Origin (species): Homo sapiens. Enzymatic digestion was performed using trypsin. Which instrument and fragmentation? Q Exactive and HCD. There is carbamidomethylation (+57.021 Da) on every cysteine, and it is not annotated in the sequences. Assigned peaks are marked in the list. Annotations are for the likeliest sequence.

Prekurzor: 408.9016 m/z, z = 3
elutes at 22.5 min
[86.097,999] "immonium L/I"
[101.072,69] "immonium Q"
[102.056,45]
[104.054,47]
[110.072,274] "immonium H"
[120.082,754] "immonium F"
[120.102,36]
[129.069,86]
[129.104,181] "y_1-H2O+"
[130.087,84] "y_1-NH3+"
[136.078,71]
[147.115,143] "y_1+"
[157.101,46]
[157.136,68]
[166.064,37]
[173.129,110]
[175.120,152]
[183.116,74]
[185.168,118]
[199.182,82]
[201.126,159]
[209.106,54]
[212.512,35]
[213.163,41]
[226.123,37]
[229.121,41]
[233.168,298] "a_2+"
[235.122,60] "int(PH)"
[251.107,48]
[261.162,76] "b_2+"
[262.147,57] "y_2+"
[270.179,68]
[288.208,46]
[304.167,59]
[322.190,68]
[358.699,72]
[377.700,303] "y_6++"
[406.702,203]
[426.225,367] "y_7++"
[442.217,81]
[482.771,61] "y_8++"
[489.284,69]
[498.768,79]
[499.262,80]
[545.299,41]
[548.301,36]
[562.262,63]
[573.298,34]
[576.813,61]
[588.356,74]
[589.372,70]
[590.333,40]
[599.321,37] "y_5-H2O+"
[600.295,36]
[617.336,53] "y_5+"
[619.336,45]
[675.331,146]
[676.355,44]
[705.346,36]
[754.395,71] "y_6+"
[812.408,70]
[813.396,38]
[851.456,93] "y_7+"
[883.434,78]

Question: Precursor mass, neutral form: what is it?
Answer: 1223.683 Da, calculated as (m/z − 1.00728) × 3.

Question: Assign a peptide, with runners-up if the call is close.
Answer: FILPHQQVDK [confident]

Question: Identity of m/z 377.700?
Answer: m/z 377.700 is assigned as y_6++, that is, the last 6 residues (HQQVDK), charge 2+.

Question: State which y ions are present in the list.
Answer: y1, y2, y5, y6, y7 and y8.